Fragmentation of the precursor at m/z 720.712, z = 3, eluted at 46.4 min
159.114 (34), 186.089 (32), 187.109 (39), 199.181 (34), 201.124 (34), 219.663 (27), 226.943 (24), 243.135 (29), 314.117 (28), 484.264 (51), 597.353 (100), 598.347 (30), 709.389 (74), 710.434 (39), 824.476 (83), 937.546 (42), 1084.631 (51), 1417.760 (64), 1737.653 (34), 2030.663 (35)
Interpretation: VSEGQEIGEFFLNIIHTAR
P(correct): 90%
Close rivals: none
Modified residues: none | Formula: C97H150N26O30 | Matched intensity: 72% | Bonds covered: 8 of 18 | Residues the ladder does not order: V1-S2, E3-I7, G8-F10, H16-R19
Peak assignments: 159.114 -> a2, 186.089 -> int GQ, 187.109 -> b2, 243.135 -> int EI, 484.264 -> y4, 597.353 -> y5, 709.389 -> y12++, 710.434 -> y6, 824.476 -> y7, 937.546 -> y8, 1084.631 -> y9, 1417.760 -> y12

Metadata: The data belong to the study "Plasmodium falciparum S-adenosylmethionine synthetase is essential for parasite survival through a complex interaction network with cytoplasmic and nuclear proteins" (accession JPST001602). The digestion used trypsin. Fragmentation method: HCD.